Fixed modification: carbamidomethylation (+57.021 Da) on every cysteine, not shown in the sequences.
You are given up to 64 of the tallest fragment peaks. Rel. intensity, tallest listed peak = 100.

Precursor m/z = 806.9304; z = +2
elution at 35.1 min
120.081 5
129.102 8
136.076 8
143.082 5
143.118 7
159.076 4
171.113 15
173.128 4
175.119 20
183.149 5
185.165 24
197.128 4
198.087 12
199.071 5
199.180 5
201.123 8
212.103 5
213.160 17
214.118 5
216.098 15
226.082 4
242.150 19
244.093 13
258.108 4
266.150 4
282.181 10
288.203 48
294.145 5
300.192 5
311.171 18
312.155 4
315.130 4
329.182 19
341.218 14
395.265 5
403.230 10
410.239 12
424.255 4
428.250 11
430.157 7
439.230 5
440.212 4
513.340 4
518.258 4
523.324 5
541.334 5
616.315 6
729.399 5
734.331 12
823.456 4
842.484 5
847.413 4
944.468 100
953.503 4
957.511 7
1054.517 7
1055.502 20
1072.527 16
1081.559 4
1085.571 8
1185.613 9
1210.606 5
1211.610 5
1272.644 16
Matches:
#1 VLQSLQPISEDDLR (prob. 99%)
Modified residues: none
Theoretical neutral mass: 1611.8468 Da
Bond coverage: 11 of 13
From protein: Glucose-6-phosphate 1-dehydrogenase (zwf, B6ERV7)
Location: 272-285
Residues whose order the peaks leave open: V1-L2, S9-E10
Peak labels: 173.128 (SL-28 internal); 175.119 (y1); 185.165 (a2); 198.087 (QS-18 internal); 201.123 (SL internal); 213.160 (b2); 216.098 (QS internal); 242.150 (LQ internal); 288.203 (y2); 311.171 (LQS-18 internal); 329.182 (LQS internal); 341.218 (b3); 403.230 (y3); 410.239 (b4-18); 428.250 (b4); 513.340 (a5); 518.258 (y4); 523.324 (b5-18); 541.334 (b5); 734.331 (y6); 847.413 (y7); 944.468 (y8); 1054.517 (y9-18); 1055.502 (y9-17); 1072.527 (y9); 1185.613 (y10); 1272.644 (y11)
Looks chimeric with: NEADVQDLLNAGAQR (2+), giving 244.093 (b2); 315.130 (b3); 430.157 (b4); 616.315 (y6); 729.399 (y7); 842.484 (y8); 957.511 (y9); 1085.571 (y10)

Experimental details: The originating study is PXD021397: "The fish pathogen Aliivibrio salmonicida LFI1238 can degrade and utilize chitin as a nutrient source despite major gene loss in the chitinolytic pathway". The sample is from Aliivibrio salmonicida LFI1238. Recorded for this sample: strain: LFI1238; medium: minimal medium with 1% beta-chitin as sole carbon source; time: mid-exponential phase. The protease used was trypsin. The spectra come from Q Exactive, and fragmentation was by HCD.